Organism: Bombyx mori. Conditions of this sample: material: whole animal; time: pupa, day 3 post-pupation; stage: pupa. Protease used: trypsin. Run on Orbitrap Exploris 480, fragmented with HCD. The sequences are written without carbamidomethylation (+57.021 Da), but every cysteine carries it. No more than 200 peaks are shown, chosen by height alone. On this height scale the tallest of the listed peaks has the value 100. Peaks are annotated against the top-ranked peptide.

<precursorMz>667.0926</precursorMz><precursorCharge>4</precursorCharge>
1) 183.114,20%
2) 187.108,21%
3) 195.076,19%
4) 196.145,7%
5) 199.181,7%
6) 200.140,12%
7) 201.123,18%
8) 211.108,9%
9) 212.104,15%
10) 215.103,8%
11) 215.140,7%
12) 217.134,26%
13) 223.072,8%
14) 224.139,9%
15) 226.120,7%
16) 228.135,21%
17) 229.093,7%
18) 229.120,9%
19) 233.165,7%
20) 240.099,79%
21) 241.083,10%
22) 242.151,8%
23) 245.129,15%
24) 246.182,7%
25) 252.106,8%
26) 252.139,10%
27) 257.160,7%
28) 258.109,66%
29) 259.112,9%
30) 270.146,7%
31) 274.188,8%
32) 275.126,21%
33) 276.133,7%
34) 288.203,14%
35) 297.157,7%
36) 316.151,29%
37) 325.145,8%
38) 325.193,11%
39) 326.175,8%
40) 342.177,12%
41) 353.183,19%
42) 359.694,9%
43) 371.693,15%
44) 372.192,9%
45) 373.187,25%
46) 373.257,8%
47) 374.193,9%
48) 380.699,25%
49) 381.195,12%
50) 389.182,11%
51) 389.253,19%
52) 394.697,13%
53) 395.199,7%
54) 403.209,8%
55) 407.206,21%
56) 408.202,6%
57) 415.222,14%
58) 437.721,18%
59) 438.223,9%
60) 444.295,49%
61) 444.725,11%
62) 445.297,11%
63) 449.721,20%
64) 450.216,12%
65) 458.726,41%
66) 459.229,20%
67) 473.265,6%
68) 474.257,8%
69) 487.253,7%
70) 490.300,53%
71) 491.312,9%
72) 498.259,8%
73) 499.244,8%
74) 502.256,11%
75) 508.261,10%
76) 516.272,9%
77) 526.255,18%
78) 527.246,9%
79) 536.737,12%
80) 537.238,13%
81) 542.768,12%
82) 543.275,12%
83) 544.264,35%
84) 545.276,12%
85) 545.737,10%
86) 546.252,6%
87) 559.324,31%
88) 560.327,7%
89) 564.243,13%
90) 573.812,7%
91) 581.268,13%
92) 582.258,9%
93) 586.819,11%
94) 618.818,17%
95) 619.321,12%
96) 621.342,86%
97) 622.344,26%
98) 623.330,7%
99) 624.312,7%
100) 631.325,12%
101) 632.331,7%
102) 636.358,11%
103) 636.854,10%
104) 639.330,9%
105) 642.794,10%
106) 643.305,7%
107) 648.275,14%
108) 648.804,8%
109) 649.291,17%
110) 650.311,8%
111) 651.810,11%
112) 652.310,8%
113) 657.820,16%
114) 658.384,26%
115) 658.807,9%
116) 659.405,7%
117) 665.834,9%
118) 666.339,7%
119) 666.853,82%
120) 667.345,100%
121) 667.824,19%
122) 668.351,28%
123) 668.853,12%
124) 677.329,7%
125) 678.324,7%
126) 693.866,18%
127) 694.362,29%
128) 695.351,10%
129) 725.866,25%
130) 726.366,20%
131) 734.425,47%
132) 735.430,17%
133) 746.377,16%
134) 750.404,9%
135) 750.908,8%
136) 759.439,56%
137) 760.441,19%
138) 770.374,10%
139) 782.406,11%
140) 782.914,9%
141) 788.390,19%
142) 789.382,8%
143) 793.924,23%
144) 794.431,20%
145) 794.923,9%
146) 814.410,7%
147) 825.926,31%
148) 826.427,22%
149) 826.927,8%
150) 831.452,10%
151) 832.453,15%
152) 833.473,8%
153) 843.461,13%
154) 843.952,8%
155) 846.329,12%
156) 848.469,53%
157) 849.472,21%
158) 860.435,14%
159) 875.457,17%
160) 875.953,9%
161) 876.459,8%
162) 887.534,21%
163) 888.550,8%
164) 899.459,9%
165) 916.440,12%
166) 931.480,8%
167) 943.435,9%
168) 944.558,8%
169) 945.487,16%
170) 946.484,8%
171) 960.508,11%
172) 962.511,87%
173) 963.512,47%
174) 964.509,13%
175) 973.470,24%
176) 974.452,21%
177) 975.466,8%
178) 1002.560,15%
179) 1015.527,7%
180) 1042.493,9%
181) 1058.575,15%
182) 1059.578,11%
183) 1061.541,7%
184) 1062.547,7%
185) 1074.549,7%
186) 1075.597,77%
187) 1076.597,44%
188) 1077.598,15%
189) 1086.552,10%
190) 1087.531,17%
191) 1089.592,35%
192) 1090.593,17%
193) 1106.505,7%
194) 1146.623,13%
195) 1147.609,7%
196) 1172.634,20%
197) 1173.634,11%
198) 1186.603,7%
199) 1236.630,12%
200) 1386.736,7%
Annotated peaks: 274.188 [y2+], 373.257 [y3+], 444.295 [y4+], 559.324 [y5+], 658.384 [y6+], 759.439 [y7+], 887.534 [y8+], 1002.560 [y9+], 1089.592 [y10+], 1236.630 [y11+], 618.818 [y11++], 725.866 [y13++], 782.406 [y14++], 825.926 [y15++], 875.457 [y16++], 1061.541 [y19++], 270.146 [b2+], 407.206 [b3+], 544.264 [b4+], 788.390 [b6+], 394.697 [b6++], 916.440 [b7+], 458.726 [b7++], 508.261 [b8++], 526.255 [b13+++], 257.160 [y2-NH3+], 1172.634 [y11-CH4SO+], 586.819 [y11-CH4SO++], 1386.736 [y13-CH4SO+], 693.866 [y13-CH4SO++], 750.404 [y14-CH4SO++], 793.924 [y15-CH4SO++], 843.461 [y16-CH4SO++], 252.139 [b2-H2O+], 770.374 [b6-H2O+], 449.721 [b7-H2O++], 450.216 [b7-NH3++], 542.768 [b9-H2O++], 242.151 [a2+], 516.272 [a4+], 316.151 [internal-SID], 373.187 [internal-PFQ], 415.222 [internal-VSID], 374.193 [internal-PFQ M+1], 395.199 [b6++ M+1], 445.297 [y4+ M+1], 459.229 [b7++ M+1], 543.275 [b9-H2O++ M+1], 560.327 [y5+ M+1], 619.321 [y11++ M+1], 694.362 [y13-CH4SO++ M+1], 726.366 [y13++ M+1], 750.908 [y14-CH4SO++ M+1], 760.441 [y7+ M+1], 782.914 [y14++ M+1], 794.431 [y15-CH4SO++ M+1], 826.427 [y15++ M+1], 826.927 [y15++ M+2], 875.953 [y16++ M+1], 876.459 [y16++ M+2], 1090.593 [y10+ M+1], 1173.634 [y11-CH4SO+ M+1]
Possible peptides:
1. (+42.01)-LNHHPFQVSIDVM(+15.99)SDKTVDAVVR	75%